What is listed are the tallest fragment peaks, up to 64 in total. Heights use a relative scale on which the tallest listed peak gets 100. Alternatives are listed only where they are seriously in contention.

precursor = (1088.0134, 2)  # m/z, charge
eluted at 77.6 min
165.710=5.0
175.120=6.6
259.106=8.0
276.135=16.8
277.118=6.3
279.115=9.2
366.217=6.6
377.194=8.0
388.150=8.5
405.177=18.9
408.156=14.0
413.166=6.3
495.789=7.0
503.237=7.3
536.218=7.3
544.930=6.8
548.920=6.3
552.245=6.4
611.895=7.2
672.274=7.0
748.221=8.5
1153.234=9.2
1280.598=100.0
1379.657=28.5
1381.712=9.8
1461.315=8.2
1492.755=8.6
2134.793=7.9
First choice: FQEFMIVPSTAPSFSEAMR
Certainty: fairly high, 90%
Molecular formula: C98H147N23O29S2 | Matched intensity: 67% | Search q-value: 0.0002 | Protein: Enolase (MMYC01_204193, A0A175W3F4) | Peptide ends: one end was not made by the enzyme | Order taken from the database: F1-Q2, P8-E16, A17-M18
Annotated peaks:
165.710=5.0 [?]
175.120=6.6 [y1]
259.106=8.0 [b2-NH3]
276.135=16.8 [b2]
277.118=6.3 [int. EF]
279.115=9.2 [int. FM]
366.217=6.6 [?]
377.194=8.0 [y3]
388.150=8.5 [b3-NH3]
405.177=18.9 [b3]
408.156=14.0 [?]
413.166=6.3 [?]
495.789=7.0 [?]
503.237=7.3 [?]
536.218=7.3 [int. QEFM]
544.930=6.8 [?]
548.920=6.3 [?]
552.245=6.4 [b4]
611.895=7.2 [?]
672.274=7.0 [?]
748.221=8.5 [?]
1153.234=9.2 [?]
1280.598=100.0 [y12]
1379.657=28.5 [y13]
1381.712=9.8 [?]
1461.315=8.2 [?]
1492.755=8.6 [y14]
2134.793=7.9 [?]

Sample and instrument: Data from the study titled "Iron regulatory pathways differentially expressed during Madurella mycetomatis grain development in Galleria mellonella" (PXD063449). The sample derives from Madurella mycetomatis. Digest: trypsin. MS instrument: Q Exactive | fragmentation: HCD.